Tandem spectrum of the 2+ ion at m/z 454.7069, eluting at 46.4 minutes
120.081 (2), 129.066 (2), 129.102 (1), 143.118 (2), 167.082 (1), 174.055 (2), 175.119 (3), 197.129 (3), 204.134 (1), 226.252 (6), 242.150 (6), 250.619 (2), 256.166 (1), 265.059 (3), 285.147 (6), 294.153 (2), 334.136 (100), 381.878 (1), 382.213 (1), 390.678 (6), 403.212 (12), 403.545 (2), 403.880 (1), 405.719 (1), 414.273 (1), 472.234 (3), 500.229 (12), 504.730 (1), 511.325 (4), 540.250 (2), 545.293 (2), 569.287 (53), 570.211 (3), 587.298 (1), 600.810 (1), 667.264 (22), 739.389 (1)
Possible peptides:
- AGLPS(ph)PMR: 99%
Intensity explained: 80% | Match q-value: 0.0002 | Stretches of unproven order: A1-G2, P6-M7
Peaks accounted for:
120.081 2 ?
129.066 2 b2
129.102 1 ?
143.118 2 ?
167.082 1 ?
174.055 2 ?
175.119 3 y1
197.129 3 ?
204.134 1 ?
226.252 6 ?
242.150 6 b3
250.619 2 ?
256.166 1 ?
265.059 3 PS(ph) internal
285.147 6 y5-H3PO4 2+
294.153 2 ?
334.136 100 y5 2+
381.878 1 ?
382.213 1 ?
390.678 6 y6 2+
403.212 12 y3
403.545 2 ?
403.880 1 ?
405.719 1 precursor-H3PO4 2+
414.273 1 ?
472.234 3 y4-H3PO4
500.229 12 ?
504.730 1 ?
511.325 4 ?
540.250 2 ?
545.293 2 ?
569.287 53 y5-H3PO4
570.211 3 y4
587.298 1 ?
600.810 1 ?
667.264 22 y5
739.389 1 y7-H3PO4

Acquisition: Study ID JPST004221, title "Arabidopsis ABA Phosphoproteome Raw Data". The sample analysed here came from Arabidopsis thaliana. Sample conditions: strain: Col-0; genotype: wild type; material: shoot; treatment: abscisic acid (ABA); dose: 50 µM; time: 90 min; extract: phosphopeptide enrichment (HAMMOC). The protease here was trypsin. Instrument and fragmentation method: Q Exactive, HCD.